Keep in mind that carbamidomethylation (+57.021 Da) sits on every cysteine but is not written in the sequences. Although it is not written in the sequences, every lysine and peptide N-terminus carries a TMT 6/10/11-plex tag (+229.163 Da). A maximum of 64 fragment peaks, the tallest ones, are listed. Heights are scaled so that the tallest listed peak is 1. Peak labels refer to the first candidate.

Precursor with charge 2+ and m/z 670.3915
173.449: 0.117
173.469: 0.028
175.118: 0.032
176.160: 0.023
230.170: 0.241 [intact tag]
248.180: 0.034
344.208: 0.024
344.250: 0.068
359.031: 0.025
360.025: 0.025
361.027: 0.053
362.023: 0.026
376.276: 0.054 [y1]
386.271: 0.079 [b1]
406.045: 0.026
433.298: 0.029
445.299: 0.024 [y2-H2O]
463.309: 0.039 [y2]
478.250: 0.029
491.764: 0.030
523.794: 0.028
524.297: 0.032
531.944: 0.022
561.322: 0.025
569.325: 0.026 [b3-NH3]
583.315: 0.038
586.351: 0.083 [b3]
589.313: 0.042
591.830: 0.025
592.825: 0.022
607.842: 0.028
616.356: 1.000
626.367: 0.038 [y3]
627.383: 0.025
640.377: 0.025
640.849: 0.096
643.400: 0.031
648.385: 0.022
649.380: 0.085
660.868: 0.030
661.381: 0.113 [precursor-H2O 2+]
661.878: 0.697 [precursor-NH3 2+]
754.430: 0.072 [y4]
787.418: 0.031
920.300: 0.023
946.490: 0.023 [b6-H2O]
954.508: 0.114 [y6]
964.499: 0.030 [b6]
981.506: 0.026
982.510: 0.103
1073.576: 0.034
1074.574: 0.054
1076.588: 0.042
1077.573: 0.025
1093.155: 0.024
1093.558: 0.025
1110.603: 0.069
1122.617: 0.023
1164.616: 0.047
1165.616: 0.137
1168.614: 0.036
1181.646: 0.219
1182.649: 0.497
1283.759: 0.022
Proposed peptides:
  RAEQYSK, 98%
Mods: only the fixed ones
Molecular formula: C53[13C]8H100N14[15N]2O17
Backbone bonds with an ion: 5 of 6
Source protein: Large ribosomal subunit protein uL30y (RPL7B, P60040)
Location: 47-53
Protein's organism: Arabidopsis thaliana
Observed mass: 1338.768 Da

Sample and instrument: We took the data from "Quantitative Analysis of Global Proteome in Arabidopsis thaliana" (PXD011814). Taxonomy: Arabidopsis thaliana. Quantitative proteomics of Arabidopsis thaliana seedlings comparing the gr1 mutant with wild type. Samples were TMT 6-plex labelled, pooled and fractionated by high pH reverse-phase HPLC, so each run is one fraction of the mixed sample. Sample conditions: material: seedling. Digested with trypsin. Acquired on Q Exactive with HCD.